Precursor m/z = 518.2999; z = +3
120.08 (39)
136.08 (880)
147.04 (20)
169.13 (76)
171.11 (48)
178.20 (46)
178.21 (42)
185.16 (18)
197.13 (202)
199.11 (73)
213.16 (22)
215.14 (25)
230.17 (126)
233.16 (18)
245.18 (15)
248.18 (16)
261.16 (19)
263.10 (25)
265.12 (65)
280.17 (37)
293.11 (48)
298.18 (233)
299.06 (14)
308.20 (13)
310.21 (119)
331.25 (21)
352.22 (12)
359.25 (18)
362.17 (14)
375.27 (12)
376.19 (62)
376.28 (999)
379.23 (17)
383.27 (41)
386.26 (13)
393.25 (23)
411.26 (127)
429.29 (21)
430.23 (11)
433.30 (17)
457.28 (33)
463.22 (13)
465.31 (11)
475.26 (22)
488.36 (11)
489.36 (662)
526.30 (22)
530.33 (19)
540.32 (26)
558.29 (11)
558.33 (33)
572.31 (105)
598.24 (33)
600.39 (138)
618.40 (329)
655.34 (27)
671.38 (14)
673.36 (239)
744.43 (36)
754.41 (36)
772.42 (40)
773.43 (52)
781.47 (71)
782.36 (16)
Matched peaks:
376.28 → y1 +K[TMT6plex]
489.36 → y2 +I
245.18 → y2 2+
618.40 → y3 +E
781.47 → y4 +Y
199.11 → b2 +TP
298.18 → b3 +V
411.26 → b4 +L
558.33 → b5 +F
673.36 → b6 +D
772.42 → b7 +V
359.25 → y1-NH3
600.39 → y3-H2O
280.17 → b3-H2O
393.25 → b4-H2O
540.32 → b5-H2O
655.34 → b6-H2O
754.41 → b7-H2O
171.11 → a2
383.27 → a4
530.33 → a5
744.43 → a7
169.13 → internal PV-CO
185.16 → internal VL-CO
197.13 → internal PV
213.16 → internal VL
233.16 → internal LF-CO
261.16 → internal LF
263.10 → internal FD
265.12 → internal YE-CO
293.11 → internal YE
310.21 → internal PVL
362.17 → internal FDV
376.19 → internal LFD
457.28 → internal PVLF
475.26 → internal VLFD
572.31 → internal PVLFD
671.38 → internal PVLFDV
120.08 → immonium F
136.08 → immonium Y
230.17 → tag ion
ID: TPVLFDVYEIK[TMT6plex]
Posterior probability: 0.99
Could also be: none
Elemental formula: C72[13C]4H118N13[15N]O20
Theoretical neutral mass: 1551.8751 Da
Mass error: +1.8 ppm
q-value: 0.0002
Protein: Annexin A11 (Anxa11, P97384)
Location: 270-280
Species: Mus musculus
Precursor neutral mass: 1551.878 Da
Stretches of unproven order: T1-P2

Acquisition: In terms of species, the sample is from Mus musculus. Conditions of this sample: run type: fraction series; material: liver; genotype: Hlcs floxed; time: 24 h fasted; tmt mix: eGFP-injected control and iCre-injected Hlcs liver knockout; fraction: 1. enzyme=trypsin. The measurements used Orbitrap Fusion Lumos as the mass spectrometer and HCD for fragmentation.